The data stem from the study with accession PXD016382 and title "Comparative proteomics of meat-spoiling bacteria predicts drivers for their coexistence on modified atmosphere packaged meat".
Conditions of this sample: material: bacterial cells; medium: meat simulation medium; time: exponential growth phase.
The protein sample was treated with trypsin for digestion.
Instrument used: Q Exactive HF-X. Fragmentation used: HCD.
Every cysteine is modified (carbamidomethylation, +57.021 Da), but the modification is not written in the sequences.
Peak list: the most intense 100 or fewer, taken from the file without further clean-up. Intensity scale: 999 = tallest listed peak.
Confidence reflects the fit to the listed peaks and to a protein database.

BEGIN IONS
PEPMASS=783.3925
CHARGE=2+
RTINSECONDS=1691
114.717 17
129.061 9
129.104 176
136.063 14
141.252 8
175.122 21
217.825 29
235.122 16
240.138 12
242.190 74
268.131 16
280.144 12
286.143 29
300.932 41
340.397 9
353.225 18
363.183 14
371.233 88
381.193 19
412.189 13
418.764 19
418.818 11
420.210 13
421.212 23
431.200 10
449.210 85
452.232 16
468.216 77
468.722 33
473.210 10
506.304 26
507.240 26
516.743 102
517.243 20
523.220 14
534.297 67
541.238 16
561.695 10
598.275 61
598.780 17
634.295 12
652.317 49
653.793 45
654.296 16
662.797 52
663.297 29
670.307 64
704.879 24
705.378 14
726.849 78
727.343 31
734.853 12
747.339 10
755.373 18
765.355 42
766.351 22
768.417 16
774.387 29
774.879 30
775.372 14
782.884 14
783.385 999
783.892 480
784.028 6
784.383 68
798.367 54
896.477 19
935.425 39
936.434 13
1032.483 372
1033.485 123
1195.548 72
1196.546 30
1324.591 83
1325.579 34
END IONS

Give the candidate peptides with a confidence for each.
LKEYPHQYSGGMR (prob. 0.99)

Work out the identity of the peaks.
175.122 -> y1+ | 235.122 -> internal PH | 242.190 -> b2+ | 353.225 -> b3-H2O+ | 363.183 -> y3+ | 371.233 -> b3+ | 420.210 -> y4+ | 421.212 -> internal KEY | 468.216 -> y8++ | 468.722 -> y8++ iso1 | 506.304 -> a4+ | 507.240 -> y5+ | 516.743 -> y9++ | 517.243 -> y9++ iso1 | 534.297 -> b4+ | 598.275 -> y10++ | 598.780 -> y10++ iso1 | 653.793 -> y11-H2O++ | 654.296 -> y11-H2O++ iso1 | 662.797 -> y11++ | 663.297 -> y11++ iso1 | 670.307 -> y6+ | 726.849 -> y12++ | 768.417 -> b6+ | 774.387 -> precursor-H2O++ | 774.879 -> precursor-NH3++ | 783.385 -> precursor++ | 783.892 -> precursor++ iso1 | 798.367 -> y7+ | 896.477 -> b7+ | 935.425 -> y8+ | 936.434 -> y8+ iso1 | 1032.483 -> y9+ | 1033.485 -> y9+ iso1 | 1195.548 -> y10+ | 1196.546 -> y10+ iso1 | 1324.591 -> y11+